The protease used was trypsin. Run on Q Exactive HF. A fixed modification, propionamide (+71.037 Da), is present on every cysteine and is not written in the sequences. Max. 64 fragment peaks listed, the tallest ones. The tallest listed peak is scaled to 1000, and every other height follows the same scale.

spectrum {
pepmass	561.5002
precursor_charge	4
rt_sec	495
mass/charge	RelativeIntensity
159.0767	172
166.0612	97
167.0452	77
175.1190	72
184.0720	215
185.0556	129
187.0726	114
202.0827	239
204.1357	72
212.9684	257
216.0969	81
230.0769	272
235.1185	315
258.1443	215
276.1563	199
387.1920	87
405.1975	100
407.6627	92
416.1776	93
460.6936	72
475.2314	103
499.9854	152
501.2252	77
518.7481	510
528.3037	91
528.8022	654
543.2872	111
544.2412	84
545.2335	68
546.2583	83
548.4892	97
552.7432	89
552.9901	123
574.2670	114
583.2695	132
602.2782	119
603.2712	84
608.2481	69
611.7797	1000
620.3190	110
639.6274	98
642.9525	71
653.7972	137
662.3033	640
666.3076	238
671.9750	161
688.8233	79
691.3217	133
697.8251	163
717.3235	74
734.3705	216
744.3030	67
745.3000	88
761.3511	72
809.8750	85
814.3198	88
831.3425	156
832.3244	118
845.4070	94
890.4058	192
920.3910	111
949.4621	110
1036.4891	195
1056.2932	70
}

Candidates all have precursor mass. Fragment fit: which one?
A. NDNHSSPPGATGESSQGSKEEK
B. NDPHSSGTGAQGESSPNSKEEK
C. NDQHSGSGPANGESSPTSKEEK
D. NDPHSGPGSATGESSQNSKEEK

Answer: D, NDPHSGPGSATGESSQNSKEEK. Count of matched b and y ions: 7 for A, 8 for B, 5 for C and 19 for D.

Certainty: 0.99
Matched peaks: internal SA = 159.08 | internal GE = 187.07 | a2 = 202.08 | internal SQ = 216.10 | b2 = 230.08 | internal PH = 235.12 | y2-H2O = 258.14 | y2 = 276.16 | y3-H2O = 387.19 | y3 = 405.20 | b9-H2O 2+ = 416.18 | b10 2+ = 460.69 | y8 2+ = 475.23 | y9 2+ = 518.75 | y10-H2O 2+ = 574.27 | y10 2+ = 583.27 | y11-NH3 2+ = 603.27 | b6 = 608.25 | y11 2+ = 611.78 | y5 = 620.32 | y19 3+ = 639.63 | y12-NH3 2+ = 653.80 | y12 2+ = 662.30 | y20 3+ = 671.98 | y13-H2O 2+ = 688.82 | y13 2+ = 697.83 | y6 = 734.37 | b8-H2O = 744.30 | b8-NH3 = 745.30 | y15-NH3 2+ = 761.35 | y16-NH3 2+ = 809.88 | b9-H2O = 831.34 | b9-NH3 = 832.32 | y7-NH3 = 845.41 | y18 2+ = 890.41 | b10 = 920.39 | y8 = 949.46 | y9 = 1036.49